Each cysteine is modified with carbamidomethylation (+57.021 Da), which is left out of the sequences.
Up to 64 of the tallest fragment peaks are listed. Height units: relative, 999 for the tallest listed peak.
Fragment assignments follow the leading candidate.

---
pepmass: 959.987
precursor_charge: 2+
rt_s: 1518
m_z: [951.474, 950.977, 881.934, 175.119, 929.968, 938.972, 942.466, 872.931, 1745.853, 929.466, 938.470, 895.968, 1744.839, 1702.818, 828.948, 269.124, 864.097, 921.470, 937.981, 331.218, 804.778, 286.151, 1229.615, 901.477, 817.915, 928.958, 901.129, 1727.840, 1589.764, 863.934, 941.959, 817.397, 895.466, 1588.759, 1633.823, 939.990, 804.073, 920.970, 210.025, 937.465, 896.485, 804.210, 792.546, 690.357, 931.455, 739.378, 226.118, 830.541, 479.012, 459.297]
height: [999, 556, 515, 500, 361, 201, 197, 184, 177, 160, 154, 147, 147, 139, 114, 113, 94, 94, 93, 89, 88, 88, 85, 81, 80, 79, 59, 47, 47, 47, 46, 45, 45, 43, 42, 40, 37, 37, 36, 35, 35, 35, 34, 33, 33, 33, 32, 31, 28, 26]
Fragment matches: 175.12 [y1 +R]; 331.22 [y2 +R]; 690.36 [y5 +ETE]; 1633.82 [y13]; 817.40 [y13++]; 895.47 [y14++ +R]; 286.15 [b2 +ER]; 739.38 [b6]; 1229.62 [b10]; 1588.76 [b13 +ETE]; 1744.84 [b14 +R]; 872.93 [b14++]; 269.12 [b2-NH3]; 1727.84 [b14-NH3]; 863.93 [b14-H2O++]; 950.98 [precursor-H2O++]; 951.47 [precursor-NH3++]; 226.12 [internal PQ]; 1589.76 [b13 iso1]; 1745.85 [b14 iso1]
Shortlist:
1. ERPQVELTFEETERR [90%]
Monoisotopic mass: 1917.9545 Da
Intensity explained: 52%
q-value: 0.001
Protein: Large ribosomal subunit protein mL40 (MRPL40, Q9NQ50)
Protein positions: 100-114
Species: Homo sapiens
Order not fixed by the main ion series: P3-E6, L7-E10, E11-E13

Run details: Source organism: Homo sapiens. Experimental condition: strain: HEK293T; material: cells; treatment: paclitaxel (mitotic arrest); time: mitosis; medium: DMEM with 10% fetal bovine serum; extract: anti-FLAG immunoprecipitation, in-gel digest. enzyme=trypsin. The fragmentation method was HCD, and the measurements were made on Q Exactive HF.